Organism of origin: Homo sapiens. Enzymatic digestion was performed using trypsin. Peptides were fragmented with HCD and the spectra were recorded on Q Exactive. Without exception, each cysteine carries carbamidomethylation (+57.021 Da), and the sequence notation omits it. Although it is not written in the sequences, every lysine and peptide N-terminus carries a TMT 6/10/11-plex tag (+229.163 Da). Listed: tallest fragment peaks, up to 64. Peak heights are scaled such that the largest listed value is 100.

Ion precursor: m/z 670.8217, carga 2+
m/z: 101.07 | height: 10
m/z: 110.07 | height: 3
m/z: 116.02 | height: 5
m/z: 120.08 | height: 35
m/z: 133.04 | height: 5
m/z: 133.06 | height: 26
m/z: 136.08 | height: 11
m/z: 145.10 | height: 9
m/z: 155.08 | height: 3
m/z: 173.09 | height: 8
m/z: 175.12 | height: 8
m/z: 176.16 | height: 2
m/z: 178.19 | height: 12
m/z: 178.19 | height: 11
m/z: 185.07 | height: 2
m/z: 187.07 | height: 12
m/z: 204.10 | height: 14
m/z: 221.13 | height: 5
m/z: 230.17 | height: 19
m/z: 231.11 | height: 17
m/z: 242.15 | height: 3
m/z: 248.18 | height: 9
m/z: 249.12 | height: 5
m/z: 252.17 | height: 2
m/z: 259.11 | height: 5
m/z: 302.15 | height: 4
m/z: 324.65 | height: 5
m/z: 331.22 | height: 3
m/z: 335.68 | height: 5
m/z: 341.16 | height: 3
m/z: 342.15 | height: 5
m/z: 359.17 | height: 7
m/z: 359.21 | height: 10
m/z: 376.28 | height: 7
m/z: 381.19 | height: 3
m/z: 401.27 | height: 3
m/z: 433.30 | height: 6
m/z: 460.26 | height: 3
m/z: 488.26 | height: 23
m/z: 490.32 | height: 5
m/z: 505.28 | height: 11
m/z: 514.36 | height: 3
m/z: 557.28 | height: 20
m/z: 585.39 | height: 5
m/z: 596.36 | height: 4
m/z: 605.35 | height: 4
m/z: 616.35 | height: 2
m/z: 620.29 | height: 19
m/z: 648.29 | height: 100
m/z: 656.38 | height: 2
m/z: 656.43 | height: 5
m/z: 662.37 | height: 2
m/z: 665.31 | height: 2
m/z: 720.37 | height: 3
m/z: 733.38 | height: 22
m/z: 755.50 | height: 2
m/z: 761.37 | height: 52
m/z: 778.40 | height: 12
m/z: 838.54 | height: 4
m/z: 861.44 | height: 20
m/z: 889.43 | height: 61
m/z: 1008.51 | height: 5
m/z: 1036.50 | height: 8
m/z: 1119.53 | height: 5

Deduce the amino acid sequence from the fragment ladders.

The 2+ precursor ion, m/z 670.8217, has neutral mass 1339.629 Da.

The b ladder begins at 1.007 (a proton) and is read from the N-terminus:
b1 359.21: +358.20 = E with the terminal +229.16
b2 488.26: +129.05 = E
b3 648.29: +160.03 = C(+57.02)
b4 761.37: +113.08 = L/I
b5 889.43: +128.06 = Q
b6 1036.50: +147.07 = F
What is left from the last b ion to MH+ less water: 286.13 = an unresolved gap

Combined: EECLQF[gap 286.13]. These steps give only the mass of each gap. Read L as L or I.

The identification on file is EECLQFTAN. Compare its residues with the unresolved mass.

286.13: TAN, 286.128 by calculation
The whole peptide comes to 1339.628 Da, against 1339.629 measured.

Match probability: 99%
Interpreted peaks: 101.07 is imm Q; 120.08 is imm F; 133.04 is imm C(cam); 133.06 is y1+; 145.10 is internal TA-CO; 155.08 is internal TA-H2O; 173.09 is internal TA; 187.07 is y2-NH3+; 204.10 is y2+; 221.13 is internal FT-CO; 230.17 is tag ion; 231.11 is internal FT-H2O; 242.15 is internal LQ; 249.12 is internal FT; 331.22 is a1+; 359.21 is b1+; 460.26 is a2+; 488.26 is b2+; 620.29 is a3+; 648.29 is b3+; 733.38 is a4+; 761.37 is b4+; 861.44 is a5+; 889.43 is b5+; 1008.51 is a6+; 1036.50 is b6+; 1119.53 is b7-H2O+